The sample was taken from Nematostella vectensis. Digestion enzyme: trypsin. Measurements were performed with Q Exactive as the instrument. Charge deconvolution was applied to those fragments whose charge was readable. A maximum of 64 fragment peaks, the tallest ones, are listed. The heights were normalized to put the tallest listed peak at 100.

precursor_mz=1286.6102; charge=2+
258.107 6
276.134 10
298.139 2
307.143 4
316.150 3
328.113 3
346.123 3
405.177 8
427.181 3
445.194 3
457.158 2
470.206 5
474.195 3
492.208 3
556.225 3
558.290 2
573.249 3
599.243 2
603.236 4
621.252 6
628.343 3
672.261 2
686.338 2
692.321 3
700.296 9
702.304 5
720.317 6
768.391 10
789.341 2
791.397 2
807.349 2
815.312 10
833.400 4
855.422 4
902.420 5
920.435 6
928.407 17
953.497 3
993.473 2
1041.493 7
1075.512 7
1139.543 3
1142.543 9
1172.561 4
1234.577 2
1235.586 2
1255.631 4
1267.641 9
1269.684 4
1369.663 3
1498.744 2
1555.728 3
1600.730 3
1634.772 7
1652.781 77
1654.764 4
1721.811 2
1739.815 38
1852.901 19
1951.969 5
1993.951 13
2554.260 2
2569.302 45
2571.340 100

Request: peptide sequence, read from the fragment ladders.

Since the precursor at m/z 1286.6102 has charge 2+, its neutral mass is 2571.206 Da.

y ions read from the C-terminal end; the starting point is water plus a proton (19.018):
y2 307.143: +288.125 = a gap that could be C(+57.02) + K
y3 470.206: +163.063 = Y
y4 599.243: +129.037 = E
y5 700.296: +101.053 = T
y7 928.407: +228.111 = a gap that could be D + L/I, or E + V, or M + P
y8 1041.493: +113.086 = L/I
y9 1142.543: +101.050 = T
y10 1255.631: +113.088 = L/I
y11 1369.663: +114.032 = N
y(n) 1555.728: +186.065 = a gap that could be W, or A + D, or E + G
y(n) 1652.781: +97.053 = P
y(n) 1739.815: +87.034 = S
y(n) 1852.901: +113.086 = L/I
y(n) 1951.969: +99.068 = V
Delta mass, final y ion to intact peptide (MH+): 620.24 = a stretch that the mass alone does not identify

b ladder as read from the N-terminus, with a proton (1.007) as the base:
b2 276.134: +275.127 = a gap that could be F + Q, or K + M(+15.99)
b3 405.177: +129.043 = E
b4 492.208: +87.031 = S
b5 621.252: +129.044 = E
b6 720.317: +99.065 = V
b7 833.400: +113.083 = L/I
b8 920.435: +87.035 = S

What the steps support is [gap 275.127]ESEVLSP[gap 186.065]NLTL[gap 228.111]TEY[gap 288.125]; they leave the rest open. Read L as L or I.

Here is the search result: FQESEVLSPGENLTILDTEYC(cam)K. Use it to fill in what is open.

Gap 275.127 -> FQ (275.127)
Gap 186.065 -> GE (186.064)
Gap 228.111 -> LD (228.111)
Gap 288.125 -> C(cam)K (288.126)
Whole peptide: calculated 2571.205 Da, measured 2571.206.

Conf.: 99%
Peak labels: 307.143 y2+ +C(cam)K, 470.206 y3+ +Y, 599.243 y4+ +E, 700.296 y5+ +T, 928.407 y7+ +LD, 1041.493 y8+ +I, 1142.543 y9+ +T, 1255.631 y10+ +L, 1369.663 y11+ +N, 1555.728 y13+ +GE, 1652.781 y14+ +P, 1739.815 y15+ +S, 1852.901 y16+ +L, 1951.969 y17+ +V, 276.134 b2+ +FQ, 405.177 b3+ +E, 492.208 b4+ +S, 621.252 b5+ +E, 720.317 b6+ +V, 833.400 b7+ +L, 920.435 b8+ +S, 1634.772 y14-H2O+, 1721.811 y15-H2O+, 1075.512 y19-H2O++, 474.195 b4-H2O+, 603.236 b5-H2O+, 702.304 b6-H2O+, 902.420 b8-H2O+, 692.321 a6+, 258.107 QE internal, 298.139 SEV-H2O internal, 316.150 SEV internal, 328.113 ESE-H2O internal, 346.123 ESE internal, 445.194 ESEV internal